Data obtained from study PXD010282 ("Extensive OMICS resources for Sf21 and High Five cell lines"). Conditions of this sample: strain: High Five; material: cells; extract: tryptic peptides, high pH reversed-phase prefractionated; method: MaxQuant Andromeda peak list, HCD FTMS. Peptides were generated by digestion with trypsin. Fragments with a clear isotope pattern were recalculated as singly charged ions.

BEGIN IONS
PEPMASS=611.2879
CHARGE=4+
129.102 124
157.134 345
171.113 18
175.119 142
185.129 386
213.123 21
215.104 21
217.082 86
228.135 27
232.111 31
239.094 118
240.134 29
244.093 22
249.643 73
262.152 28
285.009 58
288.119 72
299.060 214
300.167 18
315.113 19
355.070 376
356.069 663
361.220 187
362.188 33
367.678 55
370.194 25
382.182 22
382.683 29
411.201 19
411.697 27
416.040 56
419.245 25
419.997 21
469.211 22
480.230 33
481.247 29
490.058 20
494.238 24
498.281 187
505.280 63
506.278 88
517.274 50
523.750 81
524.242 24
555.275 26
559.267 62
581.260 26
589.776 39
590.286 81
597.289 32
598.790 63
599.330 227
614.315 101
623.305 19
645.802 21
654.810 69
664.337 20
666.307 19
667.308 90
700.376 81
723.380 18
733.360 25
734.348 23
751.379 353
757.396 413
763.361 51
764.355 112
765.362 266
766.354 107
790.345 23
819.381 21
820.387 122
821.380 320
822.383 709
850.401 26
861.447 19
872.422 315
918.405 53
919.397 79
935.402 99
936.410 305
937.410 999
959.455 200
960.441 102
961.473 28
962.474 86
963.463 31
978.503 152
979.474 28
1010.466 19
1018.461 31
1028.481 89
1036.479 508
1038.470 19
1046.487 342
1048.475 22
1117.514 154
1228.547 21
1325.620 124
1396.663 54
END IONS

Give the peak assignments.
y1 175.119, internal-LGG 228.135, b2-18 240.134, y4(2+) 249.643, internal-SEA 288.119, y5(2+) 300.167, y3 361.220, b6-17(2+) 367.678, y7-18(2+) 370.194, y9(2+) 480.230, y4-17 481.247, internal-NLEH 494.238, y4 498.281, y10(2+) 523.750, b15(3+) 524.242, b10(2+) 555.275, y11(2+) 559.267, b11-17(2+) 590.286, b5-17 597.289, b11(2+) 598.790, y5 599.330, b5 614.315, y13(2+) 667.308, y6 700.376, a6 723.380, b6-18 733.360, b6-17 734.348, b6 751.379, y7 757.396, y8 872.422, y9 959.455, b9-17 961.473, b9 978.503, y10-18 1028.481, y10 1046.487, y11 1117.514, y12-18 1228.547, b12 1325.620, b13 1396.663

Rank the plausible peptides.
1. KENLEHLGGMSEASSDGTTHSVR	99%

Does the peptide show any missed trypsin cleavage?
Cleavage was missed after K1, for a total of 1.